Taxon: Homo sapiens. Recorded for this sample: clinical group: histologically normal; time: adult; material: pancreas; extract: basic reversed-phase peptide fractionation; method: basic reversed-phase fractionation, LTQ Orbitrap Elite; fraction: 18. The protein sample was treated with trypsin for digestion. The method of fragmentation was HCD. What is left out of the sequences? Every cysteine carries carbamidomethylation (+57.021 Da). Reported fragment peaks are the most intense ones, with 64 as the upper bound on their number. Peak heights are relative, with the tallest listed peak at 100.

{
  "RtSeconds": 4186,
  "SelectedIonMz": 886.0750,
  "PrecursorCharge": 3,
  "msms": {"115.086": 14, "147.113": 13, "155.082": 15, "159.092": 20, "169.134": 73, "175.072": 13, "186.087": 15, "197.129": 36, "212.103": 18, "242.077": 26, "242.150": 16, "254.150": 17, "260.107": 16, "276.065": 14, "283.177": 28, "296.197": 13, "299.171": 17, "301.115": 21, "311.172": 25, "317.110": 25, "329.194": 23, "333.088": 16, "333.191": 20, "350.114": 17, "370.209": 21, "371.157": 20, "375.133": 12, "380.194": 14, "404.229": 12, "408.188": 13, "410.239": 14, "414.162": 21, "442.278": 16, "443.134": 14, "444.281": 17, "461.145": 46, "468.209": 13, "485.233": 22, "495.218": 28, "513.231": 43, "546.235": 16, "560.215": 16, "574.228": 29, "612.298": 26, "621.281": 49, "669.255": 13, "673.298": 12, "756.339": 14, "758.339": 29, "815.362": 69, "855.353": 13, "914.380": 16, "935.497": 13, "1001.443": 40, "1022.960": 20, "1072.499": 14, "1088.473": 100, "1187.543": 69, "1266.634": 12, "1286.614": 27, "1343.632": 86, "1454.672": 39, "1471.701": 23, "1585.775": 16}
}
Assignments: 1088.47 y_9 | 1343.63 y_12 | 169.13 internal PV-CO | 1187.54 y_10 | 815.36 y_7 | 621.28 y_5 | 461.15 internal CN[+0.9840]GQ | 513.23 b_6 | 1001.44 y_8 | 1454.67 y_13-NH3 | 197.13 internal PV | 758.34 y_6 | 495.22 b_6-H2O | 1286.61 y_11 | 612.30 b_7 | 242.08 b_3-H2O | 317.11 b_4 | 311.17 internal GGPV | 1471.70 y_13 | 485.23 a_6 | 301.12 internal N[+0.9840]GQ | 370.21 internal QLQ | 414.16 b_5 | 159.09 imm(W) | 333.19 y_2 | 371.16 y_6-NH3²⁺ | 1022.96 y_18²⁺ | 212.10 internal GGP | 254.15 internal GPV | 299.17 internal GQL | 333.09 internal CN[+0.9840]G | 242.15 internal QL | 260.11 internal VC | 155.08 internal GP | 186.09 internal GQ | 1072.50 y_19²⁺ | 276.07 internal CN[+0.9840] | 147.11 y_1 | 296.20 internal PVV | 175.07 a_2 | 408.19 y_7²⁺ | 375.13 internal VCN[+0.9840] | 404.23 y_3
Rank 1: DSGGPVVCN[+0.9840]GQLQGVVSWGHGCAWK [high, 85%] / DSGGPVVCNGQ[+0.9840]LQGVVSWGHGCAWK [very low, 10%]
Same sequence; the site is what is uncertain.
Mods: deamidation on N9 | Elemental formula: C114H170N34O36S2 | Theoretical neutral mass: 2655.1958 Da | Share of listed intensity explained: 79% | Cleavages seen: 16 of 24 | From protein: Trypsin-3 (PRSS3, P35030) | Protein positions: 256-280 | Residues the ladder does not order: D1-G4, C8-L12, G21-C22